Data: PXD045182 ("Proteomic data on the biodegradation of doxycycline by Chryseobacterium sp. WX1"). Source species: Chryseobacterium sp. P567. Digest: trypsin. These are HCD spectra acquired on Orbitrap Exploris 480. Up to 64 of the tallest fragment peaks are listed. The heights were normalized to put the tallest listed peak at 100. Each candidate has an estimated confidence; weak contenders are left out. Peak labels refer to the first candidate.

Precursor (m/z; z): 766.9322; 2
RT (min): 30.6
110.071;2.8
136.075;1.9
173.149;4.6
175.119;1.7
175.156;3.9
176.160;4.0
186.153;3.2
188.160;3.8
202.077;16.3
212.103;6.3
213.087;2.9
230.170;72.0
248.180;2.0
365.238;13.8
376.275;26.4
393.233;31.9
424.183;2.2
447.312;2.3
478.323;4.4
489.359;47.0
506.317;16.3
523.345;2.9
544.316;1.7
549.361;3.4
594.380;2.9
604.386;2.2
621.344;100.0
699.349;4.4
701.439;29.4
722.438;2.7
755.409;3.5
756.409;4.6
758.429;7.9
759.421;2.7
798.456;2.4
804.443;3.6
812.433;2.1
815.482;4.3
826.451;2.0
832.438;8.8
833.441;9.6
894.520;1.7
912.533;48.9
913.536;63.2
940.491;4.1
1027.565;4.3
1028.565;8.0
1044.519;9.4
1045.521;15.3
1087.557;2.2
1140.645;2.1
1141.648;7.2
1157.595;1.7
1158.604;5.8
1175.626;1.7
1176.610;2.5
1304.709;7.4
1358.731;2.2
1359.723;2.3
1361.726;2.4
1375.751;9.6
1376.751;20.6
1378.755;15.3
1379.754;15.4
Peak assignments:
y1 +K[TMT6plex]: 376.275
y2 +L: 489.359
y3 +D: 604.386
y4 +P: 701.439
y5 +N: 815.482
y6 +P: 912.533
y7 +D: 1027.565
y8 +L: 1140.645
b1 +[TMT6plex]-Y: 393.233
b2 +L: 506.317
b3 +D: 621.344
b5 +PN: 832.438
b7 +PD: 1044.519
b8 +L: 1157.595
y5-NH3: 798.456
y6-H2O: 894.520
a1: 365.238
a2: 478.323
a5: 804.443
p-NH3^2: 758.429
internal-PN: 212.103
internal-DP: 213.087
internal-DPNP: 424.183
immonium Y: 136.075
tag ion: 230.170
Peptide candidates:
1. [TMT6plex]-YLDPNPDLK[TMT6plex] (good, 90%)
Modified residues: a TMT 6/10/11-plex tag on the N-terminus and a TMT 6/10/11-plex tag on K9; Calculated mass: 1531.8652 Da; Precursor mass error: -10.0 ppm; Explained intensity: 62%; Backbone bonds with an ion: 8 of 8; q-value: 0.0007; Cleavage: one end was not made by the enzyme; Order taken from the database: none